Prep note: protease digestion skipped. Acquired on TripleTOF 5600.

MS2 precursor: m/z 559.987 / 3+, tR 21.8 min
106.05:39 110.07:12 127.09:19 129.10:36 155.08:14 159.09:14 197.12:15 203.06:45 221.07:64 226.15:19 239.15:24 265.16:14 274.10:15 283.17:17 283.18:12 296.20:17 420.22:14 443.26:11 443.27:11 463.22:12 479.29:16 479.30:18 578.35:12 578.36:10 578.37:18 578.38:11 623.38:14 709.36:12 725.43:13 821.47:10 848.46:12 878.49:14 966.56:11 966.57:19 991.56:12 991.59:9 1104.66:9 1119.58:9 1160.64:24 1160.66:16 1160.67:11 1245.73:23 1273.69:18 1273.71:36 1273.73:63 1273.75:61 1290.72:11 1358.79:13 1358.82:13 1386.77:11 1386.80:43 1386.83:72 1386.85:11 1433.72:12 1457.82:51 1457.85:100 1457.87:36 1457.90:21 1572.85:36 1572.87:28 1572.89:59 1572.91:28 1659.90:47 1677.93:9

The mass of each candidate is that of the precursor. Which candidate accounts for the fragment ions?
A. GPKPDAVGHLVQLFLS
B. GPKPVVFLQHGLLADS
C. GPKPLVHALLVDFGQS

B (GPKPVVFLQHGLLADS).

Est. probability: 0.99
Labelled peaks: 106.05 = y1, 110.07 = immonium H, 127.09 = a2, 155.08 = b2, 221.07 = y2, 265.16 = b3-H2O, 274.10 = y3-H2O, 283.18 = b3, 443.27 = int. PVVF, 479.30 = b5, 578.36 = b6, 725.43 = b7, 821.47 = b8-NH3, 966.57 = b9, 1160.66 = b11, 1245.73 = a12, 1273.73 = b12, 1358.82 = a13, 1386.83 = b13, 1457.85 = b14, 1572.89 = b15, 1677.93 = prec